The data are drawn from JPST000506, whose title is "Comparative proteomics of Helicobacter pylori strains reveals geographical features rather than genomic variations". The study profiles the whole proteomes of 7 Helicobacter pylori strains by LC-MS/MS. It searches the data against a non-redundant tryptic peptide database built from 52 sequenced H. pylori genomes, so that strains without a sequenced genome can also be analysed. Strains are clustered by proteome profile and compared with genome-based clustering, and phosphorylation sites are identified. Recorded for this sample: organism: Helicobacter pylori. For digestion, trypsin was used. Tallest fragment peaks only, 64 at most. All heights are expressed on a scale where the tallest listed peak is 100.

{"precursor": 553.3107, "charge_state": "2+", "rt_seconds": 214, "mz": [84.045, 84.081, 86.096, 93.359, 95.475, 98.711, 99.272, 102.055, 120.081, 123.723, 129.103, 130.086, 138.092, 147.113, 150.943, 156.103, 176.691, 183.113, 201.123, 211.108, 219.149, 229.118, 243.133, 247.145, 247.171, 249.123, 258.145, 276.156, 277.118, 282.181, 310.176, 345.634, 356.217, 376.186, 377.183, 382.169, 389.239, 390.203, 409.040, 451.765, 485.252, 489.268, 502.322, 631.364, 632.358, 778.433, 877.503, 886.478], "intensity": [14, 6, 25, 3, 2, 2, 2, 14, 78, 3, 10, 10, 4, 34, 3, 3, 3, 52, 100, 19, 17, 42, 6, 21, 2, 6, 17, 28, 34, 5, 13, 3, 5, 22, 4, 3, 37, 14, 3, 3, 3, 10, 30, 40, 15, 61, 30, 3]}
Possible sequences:
  EVVFEILEK | 99%
PTMs: none | Bonds covered: 7 of 8 | Neutral mass: 1104.607 Da | Order not shown by the fragments: E1-V2
Fragment assignments:
147.113  y1+
276.156  y2+
389.239  y3+
502.322  y4+
631.364  y5+
778.433  y6+
877.503  y7+
229.118  b2+
129.103  y1-H2O+
130.086  y1-NH3+
258.145  y2-H2O+
211.108  b2-H2O+
310.176  b3-H2O+
102.055  a1+
201.123  a2+
219.149  internal VF-CO
243.133  internal EI
247.145  internal VF
249.123  internal FE-CO
277.118  internal FE
356.217  internal EIL
376.186  internal VFE
390.203  internal FEI
489.268  internal VFEI
84.045  imm. E-H2O
84.081  imm. K-NH3
86.096  imm. L/I
120.081  imm. F